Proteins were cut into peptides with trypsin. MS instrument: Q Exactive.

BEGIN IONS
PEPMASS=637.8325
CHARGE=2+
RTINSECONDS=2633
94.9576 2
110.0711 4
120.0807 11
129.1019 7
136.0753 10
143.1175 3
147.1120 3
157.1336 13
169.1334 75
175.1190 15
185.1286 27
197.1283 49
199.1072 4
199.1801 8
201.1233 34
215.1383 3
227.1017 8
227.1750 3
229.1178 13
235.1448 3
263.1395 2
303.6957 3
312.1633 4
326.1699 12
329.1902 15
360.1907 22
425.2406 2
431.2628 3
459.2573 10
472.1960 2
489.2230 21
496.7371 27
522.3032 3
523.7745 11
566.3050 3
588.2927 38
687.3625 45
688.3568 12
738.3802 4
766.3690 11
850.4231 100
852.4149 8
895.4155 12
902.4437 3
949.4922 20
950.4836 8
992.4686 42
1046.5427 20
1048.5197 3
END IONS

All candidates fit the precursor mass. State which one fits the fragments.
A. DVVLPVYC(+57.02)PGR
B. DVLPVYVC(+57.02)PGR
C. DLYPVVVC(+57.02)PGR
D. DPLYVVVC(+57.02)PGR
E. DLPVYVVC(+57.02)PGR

Choose E, DLPVYVVC(+57.02)PGR. Counting the matched b and y ions gives 3 for A, 7 for B, 8 for C, 7 for D and 11 for E.

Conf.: firm, 99%
Peak assignments:
- 850.4231: y(7)
- 169.1334: internal PV-CO
- 197.1283: internal PV
- 687.3625: b(6)
- 201.1233: a(2)
- 360.1907: internal PVY
- 489.2230: y(4)
- 1046.5427: y(9)
- 949.4922: y(8)
- 175.1190: y(1)
- 329.1902: y(3)
- 229.1178: b(2)
- 326.1699: b(3)
- 523.7745: y(9)++
- 136.0753: imm Y
- 459.2573: internal PVYV
- 312.1633: y(3)-NH3
- 235.1448: internal VY-CO
- 425.2406: b(4)
- 472.1960: y(4)-NH3
- 263.1395: internal VY
Probable second peptide in the scan: LAVPEEDLSFR, charge 2, m/z 638.33; its peaks: b(2) 185.1286, y(4) 522.3032, y(6) 766.3690, y(7) 895.4155, y(8) 992.4686